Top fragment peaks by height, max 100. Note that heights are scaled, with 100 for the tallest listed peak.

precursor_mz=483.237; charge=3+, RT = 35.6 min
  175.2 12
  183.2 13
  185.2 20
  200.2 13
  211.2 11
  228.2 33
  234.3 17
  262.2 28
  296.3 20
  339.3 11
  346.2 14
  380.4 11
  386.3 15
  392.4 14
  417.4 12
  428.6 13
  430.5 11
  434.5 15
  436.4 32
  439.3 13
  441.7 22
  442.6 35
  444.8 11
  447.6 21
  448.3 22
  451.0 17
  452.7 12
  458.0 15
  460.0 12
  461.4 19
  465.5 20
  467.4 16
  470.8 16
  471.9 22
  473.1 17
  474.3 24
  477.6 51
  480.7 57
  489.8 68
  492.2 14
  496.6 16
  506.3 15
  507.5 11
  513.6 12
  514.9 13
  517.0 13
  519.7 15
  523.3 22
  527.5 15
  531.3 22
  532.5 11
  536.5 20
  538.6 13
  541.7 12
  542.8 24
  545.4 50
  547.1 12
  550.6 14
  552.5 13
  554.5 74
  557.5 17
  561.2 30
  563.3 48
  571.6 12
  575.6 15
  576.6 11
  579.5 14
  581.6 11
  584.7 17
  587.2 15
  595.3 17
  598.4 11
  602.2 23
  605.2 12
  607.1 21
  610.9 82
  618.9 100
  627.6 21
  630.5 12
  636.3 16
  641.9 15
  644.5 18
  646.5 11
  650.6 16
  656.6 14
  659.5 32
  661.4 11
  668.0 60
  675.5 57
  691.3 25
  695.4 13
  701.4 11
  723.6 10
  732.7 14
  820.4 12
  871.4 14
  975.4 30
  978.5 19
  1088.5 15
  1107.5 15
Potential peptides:
1. LNIEGTEKGNC(cam)GR (confident, 99%)
Modified residues: carbamidomethylation on C11
Monoisotopic mass: 1446.6885 Da
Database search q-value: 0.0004
Organism: Pogona vitticeps
Neutral mass: 1446.689 Da
Peak labels: {"y1": 175.2, "y4": 506.3, "y5": 563.3, "y6": 691.3, "y6^2": 346.2, "y7": 820.4, "y8^2": 461.4, "y9": 978.5, "y9^2": 489.8, "y10": 1107.5, "y10^2": 554.5, "y11^2": 610.9, "y12^2": 668.0, "b2": 228.2, "b9^2": 471.9, "a2": 200.2, "y5-18 or y10-18^2": 545.4, "p-18^3": 477.6}

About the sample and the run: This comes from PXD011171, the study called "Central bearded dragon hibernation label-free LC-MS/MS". The sample was sourced from Pogona vitticeps. Proteolytic enzyme: trypsin. The instrument used was Orbitrap Fusion Lumos. The fragment scans are low resolution (about ±0.5 m/z).